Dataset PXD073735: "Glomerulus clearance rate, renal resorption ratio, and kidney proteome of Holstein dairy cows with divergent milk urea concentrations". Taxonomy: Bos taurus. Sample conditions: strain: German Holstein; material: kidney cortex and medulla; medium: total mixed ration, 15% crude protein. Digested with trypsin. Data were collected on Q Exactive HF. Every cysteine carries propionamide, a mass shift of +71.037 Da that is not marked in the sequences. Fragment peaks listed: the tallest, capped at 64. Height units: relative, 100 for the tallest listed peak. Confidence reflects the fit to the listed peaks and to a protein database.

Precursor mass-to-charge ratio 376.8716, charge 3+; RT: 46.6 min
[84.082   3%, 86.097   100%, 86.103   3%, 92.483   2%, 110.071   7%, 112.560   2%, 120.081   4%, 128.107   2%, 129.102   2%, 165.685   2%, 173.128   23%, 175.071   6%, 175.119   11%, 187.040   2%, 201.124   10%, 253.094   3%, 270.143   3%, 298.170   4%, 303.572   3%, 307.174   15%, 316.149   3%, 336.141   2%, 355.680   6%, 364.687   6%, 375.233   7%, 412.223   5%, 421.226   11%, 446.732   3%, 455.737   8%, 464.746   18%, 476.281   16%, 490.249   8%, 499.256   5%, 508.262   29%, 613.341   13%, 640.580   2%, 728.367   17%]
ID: LSSLDHTSIR - 99%
Monoisotopic mass: 1127.5935 Da
Precursor mass error: -0.5 ppm
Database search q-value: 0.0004
Species: Bos taurus
Peptide ends: one end was not made by the enzyme
Annotation: immonium L/I = 86.097; immonium H = 110.071; a2 = 173.128; int(SS) = 175.071; y1 = 175.119; b2 = 201.124; int(DH) = 253.094; b3-H2O = 270.143; y5-H2O²⁺ = 298.170; y5²⁺ = 307.174; int(SLD) = 316.149; y6-H2O²⁺ = 355.680; y6²⁺ = 364.687; y3 = 375.233; y7-H2O²⁺ = 412.223; y7²⁺ = 421.226; y8-H2O²⁺ = 455.737; y8²⁺ = 464.746; y4 = 476.281; y9-H2O²⁺ = 499.256; y9²⁺ = 508.262; y5 = 613.341; y6 = 728.367